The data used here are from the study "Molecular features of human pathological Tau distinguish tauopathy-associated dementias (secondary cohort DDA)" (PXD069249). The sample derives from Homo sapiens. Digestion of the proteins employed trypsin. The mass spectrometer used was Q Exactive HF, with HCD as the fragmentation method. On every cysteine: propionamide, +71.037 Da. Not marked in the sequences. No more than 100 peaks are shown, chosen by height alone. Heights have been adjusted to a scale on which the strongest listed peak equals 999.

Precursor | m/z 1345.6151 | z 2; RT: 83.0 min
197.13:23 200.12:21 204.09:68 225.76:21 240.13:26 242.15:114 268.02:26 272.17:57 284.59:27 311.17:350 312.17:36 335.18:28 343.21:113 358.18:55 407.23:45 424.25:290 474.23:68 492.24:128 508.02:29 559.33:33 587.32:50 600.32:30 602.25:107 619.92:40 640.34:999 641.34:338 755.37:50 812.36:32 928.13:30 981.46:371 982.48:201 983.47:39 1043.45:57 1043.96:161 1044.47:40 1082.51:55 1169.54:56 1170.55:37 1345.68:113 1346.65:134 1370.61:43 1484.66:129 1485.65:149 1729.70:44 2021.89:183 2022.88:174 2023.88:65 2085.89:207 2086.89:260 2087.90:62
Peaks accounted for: 272.17: y2, 343.21: y3, 640.34: y6, 755.37: y7, 981.46: y9, 1082.51: y10, 1169.54: y11, 1370.61: y14, 1484.66: y16, 2085.89: y21, 1043.45: y21++, 242.15: b3, 492.24: b5, 2021.89: y21-CH4SO, 474.23: b5-H2O, 587.32: b6-H2O, 358.18: internal PIM(+15.99), 641.34: y6 isotope, 1170.55: y11 isotope, 1485.65: y16 isotope, 2022.88: y21-CH4SO isotope, 2023.88: y21-CH4SO 2nd isotope, 2086.89: y21 isotope, 2087.90: y21 2nd isotope
Shortlist:
* GAIYSIPIM(+15.99)EDGGGGSSTPEDPAEAPR [90%]
Modified residues: oxidation on M9
Calculated mass: 2689.2177 Da
Precursor mass error: -0.8 ppm
Bonds covered: 12 of 26
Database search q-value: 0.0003
From protein: Brevican core protein (BCAN, Q96GW7)
Protein positions: 403-429
Measured neutral mass: 2689.216 Da
Residues the ladder does not order: G1-I3, Y4-S5, P7-D11, G14-S16, P19-E20, P22-E24, P26-R27